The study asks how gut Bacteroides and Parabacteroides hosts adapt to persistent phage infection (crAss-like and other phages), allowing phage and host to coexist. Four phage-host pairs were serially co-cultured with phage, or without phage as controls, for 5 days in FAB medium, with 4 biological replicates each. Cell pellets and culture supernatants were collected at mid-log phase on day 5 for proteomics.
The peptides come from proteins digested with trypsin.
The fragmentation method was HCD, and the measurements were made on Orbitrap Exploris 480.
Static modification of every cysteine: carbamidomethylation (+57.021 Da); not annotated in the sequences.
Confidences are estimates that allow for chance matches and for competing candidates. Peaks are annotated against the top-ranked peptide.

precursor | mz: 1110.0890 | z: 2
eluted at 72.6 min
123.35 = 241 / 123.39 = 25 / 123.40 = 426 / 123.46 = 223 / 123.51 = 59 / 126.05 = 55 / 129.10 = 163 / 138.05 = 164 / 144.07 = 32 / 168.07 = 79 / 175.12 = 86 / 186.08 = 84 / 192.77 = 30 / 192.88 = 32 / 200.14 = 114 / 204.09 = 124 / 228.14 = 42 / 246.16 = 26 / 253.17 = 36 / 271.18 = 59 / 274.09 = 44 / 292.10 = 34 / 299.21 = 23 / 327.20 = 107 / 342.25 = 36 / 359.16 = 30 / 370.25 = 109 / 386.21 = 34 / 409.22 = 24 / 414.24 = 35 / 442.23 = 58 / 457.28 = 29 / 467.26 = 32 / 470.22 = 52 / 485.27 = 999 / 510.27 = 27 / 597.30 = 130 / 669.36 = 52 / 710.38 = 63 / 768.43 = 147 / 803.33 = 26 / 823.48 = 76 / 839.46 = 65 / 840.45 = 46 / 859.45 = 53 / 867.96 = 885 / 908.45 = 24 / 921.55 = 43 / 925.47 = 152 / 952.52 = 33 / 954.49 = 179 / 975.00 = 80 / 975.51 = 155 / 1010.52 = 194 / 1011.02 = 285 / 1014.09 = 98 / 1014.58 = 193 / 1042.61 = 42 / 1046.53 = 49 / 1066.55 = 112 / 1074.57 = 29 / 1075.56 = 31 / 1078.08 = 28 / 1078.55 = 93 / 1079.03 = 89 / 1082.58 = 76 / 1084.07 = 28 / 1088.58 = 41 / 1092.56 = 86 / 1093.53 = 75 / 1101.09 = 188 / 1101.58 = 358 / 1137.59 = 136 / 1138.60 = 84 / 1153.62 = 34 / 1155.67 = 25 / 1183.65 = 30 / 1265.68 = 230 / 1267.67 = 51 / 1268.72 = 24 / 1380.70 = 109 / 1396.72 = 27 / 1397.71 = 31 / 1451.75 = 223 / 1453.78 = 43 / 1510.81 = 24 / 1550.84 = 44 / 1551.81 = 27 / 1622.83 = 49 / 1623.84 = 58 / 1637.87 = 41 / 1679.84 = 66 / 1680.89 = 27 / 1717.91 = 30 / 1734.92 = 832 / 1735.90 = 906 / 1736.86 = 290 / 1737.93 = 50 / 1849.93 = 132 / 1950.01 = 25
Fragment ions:
- y1, 175.12
- b2, 200.14
- y2, 246.16
- b3-H2O, 253.17
- b3, 271.18
- internal KAV, 299.21
- a4, 342.25
- b4, 370.25
- internal ADKA, 386.21
- y3, 409.22
- internal KAVD, 414.24
- a5, 457.28
- b5-H2O, 467.26
- internal PSVAD, 470.22
- b5, 485.27
- y4, 510.27
- y5, 597.30
- b7, 669.36
- y6, 710.38
- b8, 768.43
- y7, 823.48
- b9, 839.46
- y16-NH3²⁺, 859.45
- y16²⁺, 867.96
- y17²⁺, 925.47
- y8, 952.52
- b10, 954.49
- y18²⁺, 975.00
- y18²⁺ isotope, 975.51
- y19²⁺, 1010.52
- y19²⁺ isotope, 1011.02
- y9, 1066.55
- y20²⁺, 1074.57
- b11, 1082.58
- precursor-H2O²⁺, 1101.09
- precursor-NH3²⁺, 1101.58
- y10, 1137.59
- b12, 1153.62
- y11, 1265.68
- b13, 1267.67
- y12, 1380.70
- b14, 1396.72
- y13, 1451.75
- y14, 1550.84
- y15, 1637.87
- y16, 1734.92
- y17, 1849.93
Possible peptides:
* AKAVDPSVADKANELISTYAR (confidence 0.99)
Formula: C96H159N27O33
Theoretical neutral mass: 2218.1594 Da
Intensity explained: 59%
Cleavages seen: 20 of 20
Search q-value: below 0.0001
Precursor neutral mass: 2218.163 Da
Order not fixed by the main ion series: none